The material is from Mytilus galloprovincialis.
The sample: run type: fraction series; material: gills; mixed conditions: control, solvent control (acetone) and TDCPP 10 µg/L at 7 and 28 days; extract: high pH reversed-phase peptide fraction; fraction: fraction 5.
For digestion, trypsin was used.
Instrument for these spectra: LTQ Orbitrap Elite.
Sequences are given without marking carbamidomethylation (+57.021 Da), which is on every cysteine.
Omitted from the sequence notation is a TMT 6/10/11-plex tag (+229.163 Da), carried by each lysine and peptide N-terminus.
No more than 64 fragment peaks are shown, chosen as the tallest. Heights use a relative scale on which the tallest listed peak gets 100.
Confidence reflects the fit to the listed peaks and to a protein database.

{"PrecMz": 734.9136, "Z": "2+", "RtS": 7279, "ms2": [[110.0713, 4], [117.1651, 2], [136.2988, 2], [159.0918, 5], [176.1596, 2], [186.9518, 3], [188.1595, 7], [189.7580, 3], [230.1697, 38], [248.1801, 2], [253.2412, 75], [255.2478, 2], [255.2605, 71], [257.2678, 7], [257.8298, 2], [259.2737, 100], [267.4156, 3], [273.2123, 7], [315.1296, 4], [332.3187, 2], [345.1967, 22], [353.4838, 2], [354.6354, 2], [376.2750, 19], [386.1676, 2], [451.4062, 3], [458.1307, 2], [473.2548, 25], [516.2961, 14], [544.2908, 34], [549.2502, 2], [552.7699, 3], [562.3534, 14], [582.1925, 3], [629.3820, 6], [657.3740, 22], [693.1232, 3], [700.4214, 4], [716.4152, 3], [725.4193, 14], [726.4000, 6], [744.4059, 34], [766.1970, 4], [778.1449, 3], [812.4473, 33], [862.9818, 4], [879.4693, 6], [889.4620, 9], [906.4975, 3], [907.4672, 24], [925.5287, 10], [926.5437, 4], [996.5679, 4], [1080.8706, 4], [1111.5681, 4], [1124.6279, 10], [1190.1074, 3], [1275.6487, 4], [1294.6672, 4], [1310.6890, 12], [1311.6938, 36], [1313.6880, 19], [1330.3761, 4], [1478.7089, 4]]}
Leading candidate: DQAISYWK
Confidence in the match: 0.99
Calculated monoisotopic mass: 1467.8128 Da | Error: -0.1 ppm | Explained intensity: 45% | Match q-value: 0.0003 | Order not fixed by the main ion series: none
Fragment annotation: {"376.2750": "y1+", "562.3534": "y2+", "725.4193": "y3+", "812.4473": "y4+", "925.5287": "y5+", "996.5679": "y6+", "1124.6279": "y7+", "345.1967": "b1+", "473.2548": "b2+", "544.2908": "b3+", "657.3740": "b4+", "744.4059": "b5+", "907.4672": "b6+", "889.4620": "b6-H2O+", "516.2961": "a3+", "629.3820": "a4+", "716.4152": "a5+", "879.4693": "a6+", "726.4000": "precursor-NH3++", "159.0918": "immonium W", "230.1697": "tag ion"}